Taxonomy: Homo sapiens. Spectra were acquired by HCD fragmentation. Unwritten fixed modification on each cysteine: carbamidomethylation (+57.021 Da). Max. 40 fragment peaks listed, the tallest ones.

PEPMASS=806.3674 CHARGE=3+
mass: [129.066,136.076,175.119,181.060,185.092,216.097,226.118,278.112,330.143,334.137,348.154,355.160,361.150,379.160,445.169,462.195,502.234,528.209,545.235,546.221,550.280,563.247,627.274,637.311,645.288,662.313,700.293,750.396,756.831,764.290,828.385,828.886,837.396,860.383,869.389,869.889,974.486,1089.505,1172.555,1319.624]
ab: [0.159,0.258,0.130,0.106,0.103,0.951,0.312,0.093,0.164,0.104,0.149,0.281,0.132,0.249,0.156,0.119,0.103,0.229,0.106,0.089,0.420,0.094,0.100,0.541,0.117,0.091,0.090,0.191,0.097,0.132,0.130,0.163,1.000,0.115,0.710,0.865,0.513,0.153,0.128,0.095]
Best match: TNYTTVPQEFM[Oxidation]DHSISPFMR (high)
Calculated mass: 2416.0828 Da
Explained intensity: 70%
Protein match: Sulfotransferase 1A1 (SULT1A1, P50225)
Taxon: Homo sapiens
Assignments: 216.10 (b2), 869.89 (y14^2 iso1), 869.39 (y14^2), 637.31 (y5), 974.49 (y8), 550.28 (y4), 226.12 (int PQ), 355.16 (int PQE), 136.08 (immonium Y), 379.16 (b3), 750.40 (y6), 1089.51 (y9), 764.29 (int PQEFM[Oxidation]D), 361.15 (b3-H2O), 175.12 (y1), 1172.56 (y10-CH4SO), 462.20 (b4-H2O), 860.38 (y14-H2O^2), 185.09 (int SP), 756.83 (y12^2), 1319.62 (y11-CH4SO), 563.25 (b5-H2O), 278.11 (int NY), 662.31 (b6-H2O)